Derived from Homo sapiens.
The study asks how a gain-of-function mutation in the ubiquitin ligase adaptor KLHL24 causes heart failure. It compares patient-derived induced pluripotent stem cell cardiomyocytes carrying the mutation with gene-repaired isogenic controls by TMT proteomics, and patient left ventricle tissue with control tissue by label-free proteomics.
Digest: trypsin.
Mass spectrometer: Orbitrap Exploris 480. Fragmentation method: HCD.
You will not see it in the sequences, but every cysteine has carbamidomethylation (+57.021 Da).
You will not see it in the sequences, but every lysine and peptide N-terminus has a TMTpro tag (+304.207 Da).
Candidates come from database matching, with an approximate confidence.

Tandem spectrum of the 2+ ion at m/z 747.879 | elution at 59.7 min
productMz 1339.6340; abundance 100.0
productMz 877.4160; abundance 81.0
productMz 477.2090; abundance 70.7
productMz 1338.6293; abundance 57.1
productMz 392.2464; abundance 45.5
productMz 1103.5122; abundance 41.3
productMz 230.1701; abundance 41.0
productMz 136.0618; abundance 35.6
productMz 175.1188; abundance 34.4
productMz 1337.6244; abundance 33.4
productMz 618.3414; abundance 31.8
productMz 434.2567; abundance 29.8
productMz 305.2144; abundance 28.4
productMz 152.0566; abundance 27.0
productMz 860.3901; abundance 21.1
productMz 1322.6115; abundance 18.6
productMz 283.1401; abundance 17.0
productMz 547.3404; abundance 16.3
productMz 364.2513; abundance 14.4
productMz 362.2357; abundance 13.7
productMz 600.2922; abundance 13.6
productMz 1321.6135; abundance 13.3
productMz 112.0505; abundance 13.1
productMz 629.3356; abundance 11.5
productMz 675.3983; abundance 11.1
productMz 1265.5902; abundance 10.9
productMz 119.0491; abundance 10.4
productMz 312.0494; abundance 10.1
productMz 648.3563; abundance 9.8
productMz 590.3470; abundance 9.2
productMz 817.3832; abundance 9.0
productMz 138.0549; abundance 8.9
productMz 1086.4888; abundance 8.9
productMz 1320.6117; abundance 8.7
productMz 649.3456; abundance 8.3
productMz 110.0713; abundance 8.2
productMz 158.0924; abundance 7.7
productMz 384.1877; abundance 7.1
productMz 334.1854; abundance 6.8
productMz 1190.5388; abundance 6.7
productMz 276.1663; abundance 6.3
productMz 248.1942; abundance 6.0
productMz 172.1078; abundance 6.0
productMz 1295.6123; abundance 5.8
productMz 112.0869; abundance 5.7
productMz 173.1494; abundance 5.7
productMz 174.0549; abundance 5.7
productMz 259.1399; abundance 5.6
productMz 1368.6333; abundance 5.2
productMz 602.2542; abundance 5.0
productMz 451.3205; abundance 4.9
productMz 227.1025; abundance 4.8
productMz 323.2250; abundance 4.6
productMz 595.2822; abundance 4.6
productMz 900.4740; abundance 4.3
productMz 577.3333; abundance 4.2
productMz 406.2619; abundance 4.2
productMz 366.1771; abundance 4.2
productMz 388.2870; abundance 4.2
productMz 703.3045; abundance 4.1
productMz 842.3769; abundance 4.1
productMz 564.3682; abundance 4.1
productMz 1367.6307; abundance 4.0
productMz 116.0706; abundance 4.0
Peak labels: 175.1188 y1, 276.1663 y2, 595.2822 y4, 877.4160 y7, 1103.5122 y9, 392.2464 b1, 618.3414 b3, 900.4740 b6, 158.0924 y1-NH3, 259.1399 y2-NH3, 477.2090 y3-NH3, 860.3901 y7-NH3, 1086.4888 y9-NH3, 364.2513 a1, 590.3470 a3, 283.1401 int. PGQ, 384.1877 int. PGQT, 602.2542 int. PGQTW[Dioxidation], 703.3045 int. PGQTW[Dioxidation]T, 112.0869 immonium R-NH3, 305.2144 tag ion
Assignment: SPEPGQTW[Dioxidation]TR, 90%
Mods: dioxidation on W8 | Calculated mass: 1493.7435 Da | Share of listed intensity explained: 42% | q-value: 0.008 | Protein's organism: Homo sapiens